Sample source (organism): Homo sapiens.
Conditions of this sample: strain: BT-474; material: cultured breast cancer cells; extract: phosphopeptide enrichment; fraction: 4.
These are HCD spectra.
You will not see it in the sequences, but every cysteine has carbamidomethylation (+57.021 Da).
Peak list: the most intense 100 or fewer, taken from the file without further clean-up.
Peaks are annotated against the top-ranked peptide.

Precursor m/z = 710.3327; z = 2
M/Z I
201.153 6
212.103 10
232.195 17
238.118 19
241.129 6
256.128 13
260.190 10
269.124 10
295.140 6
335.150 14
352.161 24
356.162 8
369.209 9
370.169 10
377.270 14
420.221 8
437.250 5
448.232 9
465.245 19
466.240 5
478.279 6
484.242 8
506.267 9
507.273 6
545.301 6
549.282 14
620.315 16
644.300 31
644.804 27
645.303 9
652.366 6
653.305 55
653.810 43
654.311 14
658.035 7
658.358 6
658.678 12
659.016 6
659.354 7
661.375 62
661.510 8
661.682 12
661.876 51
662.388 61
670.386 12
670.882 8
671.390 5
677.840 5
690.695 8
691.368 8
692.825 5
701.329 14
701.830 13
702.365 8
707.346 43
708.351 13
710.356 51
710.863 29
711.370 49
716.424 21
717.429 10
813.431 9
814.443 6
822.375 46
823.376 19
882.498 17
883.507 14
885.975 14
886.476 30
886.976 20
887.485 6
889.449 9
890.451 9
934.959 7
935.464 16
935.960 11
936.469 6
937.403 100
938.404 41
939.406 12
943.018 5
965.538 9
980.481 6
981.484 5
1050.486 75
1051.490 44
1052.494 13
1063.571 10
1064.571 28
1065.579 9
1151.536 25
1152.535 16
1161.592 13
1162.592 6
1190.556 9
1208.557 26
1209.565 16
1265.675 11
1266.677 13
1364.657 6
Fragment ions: 937.403 y8+, 1050.486 y9+, 653.305 y12++, 822.375 y7+, 1051.490 y9+ isotope, 707.346 y6+, 653.810 y12++ isotope, 938.404 y8+ isotope, 644.300 y12-H2O++, 644.804 y12-H2O++ isotope, 1208.557 y11+, 1151.536 y10+, 352.161 b5-H2O+, 465.245 b6-H2O+, 238.118 int(PGT-H2O), 823.376 y7+ isotope, 1152.535 y10+ isotope, 1209.565 y11+ isotope, 620.315 y5+, 549.282 y4+, 335.150 y2+, 654.311 y12++ 2nd isotope, 701.329 precursor-H2O++, 256.128 int(PGT), 1052.494 y9+ 2nd isotope, 708.351 y6+ isotope, 701.830 precursor-H2O++ isotope, 939.406 y8+ 2nd isotope, 212.103 b3+, 370.169 b5+, 269.124 b4+, 645.303 y12-H2O++ 2nd isotope, 448.232 y3+, 1190.556 y11-H2O+, 484.242 int(PGTLD), 241.129 a4+
Best match: GGPGTLDDSATICR (confidence 0.99)
Mods: only the fixed ones
Calculated mass: 1418.6460 Da
Explained intensity: 50%
Bond coverage: 11 of 13
Protein match: Transcription intermediary factor 1-beta (TRIM28, Q13263)
Taxon: Homo sapiens
Residues whose order the peaks leave open: C13-R14